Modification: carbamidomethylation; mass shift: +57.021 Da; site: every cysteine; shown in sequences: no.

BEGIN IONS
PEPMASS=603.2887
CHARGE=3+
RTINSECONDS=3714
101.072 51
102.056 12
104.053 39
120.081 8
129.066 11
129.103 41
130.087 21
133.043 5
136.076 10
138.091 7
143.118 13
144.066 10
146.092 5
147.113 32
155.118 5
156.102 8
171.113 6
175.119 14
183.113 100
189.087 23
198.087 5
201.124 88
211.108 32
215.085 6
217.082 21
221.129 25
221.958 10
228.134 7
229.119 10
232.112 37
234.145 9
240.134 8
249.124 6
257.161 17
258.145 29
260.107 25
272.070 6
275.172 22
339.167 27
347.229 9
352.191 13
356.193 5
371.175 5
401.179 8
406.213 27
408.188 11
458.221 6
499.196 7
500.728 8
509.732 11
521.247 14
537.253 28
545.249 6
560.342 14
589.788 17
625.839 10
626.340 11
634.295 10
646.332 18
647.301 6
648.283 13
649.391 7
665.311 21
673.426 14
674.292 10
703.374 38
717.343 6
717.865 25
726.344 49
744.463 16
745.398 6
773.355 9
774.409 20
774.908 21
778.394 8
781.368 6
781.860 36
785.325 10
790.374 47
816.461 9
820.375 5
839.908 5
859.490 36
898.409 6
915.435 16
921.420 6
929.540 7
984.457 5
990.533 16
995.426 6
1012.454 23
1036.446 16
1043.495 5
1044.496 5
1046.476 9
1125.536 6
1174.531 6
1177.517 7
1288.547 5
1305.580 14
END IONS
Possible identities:
1. EVQCLRDELQMMQK | high
PTMs: only the fixed ones
Chemical formula: C73H126N22O25S3
Monoisotopic mass: 1806.8427 Da
Mass error: +0.9 ppm
Cleavages seen: 11 of 13
Species: Homo sapiens
Stretches of unproven order: R6-E8
Fragment ions: y1 at 147.113 | y2 at 275.172 | y2²⁺ at 138.091 | y3 at 406.213 | y4 at 537.253 | y5 at 665.311 | y6 at 778.394 | y9²⁺ at 589.788 | y10²⁺ at 646.332 | y11²⁺ at 726.344 | y12²⁺ at 790.374 | y13²⁺ at 839.908 | b2 at 229.119 | y1-H2O at 129.103 | y1-NH3 at 130.087 | y2-H2O at 257.161 | y2-NH3 at 258.145 | y5-NH3 at 648.283 | y11-H2O²⁺ at 717.343 | y12-H2O²⁺ at 781.368 | y12-NH3²⁺ at 781.860 | b2-H2O at 211.108 | b3-H2O at 339.167 | b4-H2O at 499.196 | b8-H2O at 1012.454 | b9-H2O at 1125.536 | a1 at 102.056 | a2 at 201.124 | internal-RDE at 401.179 | internal-CLRD at 545.249 | immonium Q at 101.072 | immonium M at 104.053 | immonium C(cam) at 133.043

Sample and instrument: The analysed material came from Homo sapiens. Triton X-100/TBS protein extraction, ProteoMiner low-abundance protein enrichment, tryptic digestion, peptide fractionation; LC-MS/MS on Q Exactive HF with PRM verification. Sample details: material: bladder tissue; method: LC-MS/MS, Q Exactive HF. The proteins were cleaved with trypsin. MS/MS fragmentation: HCD.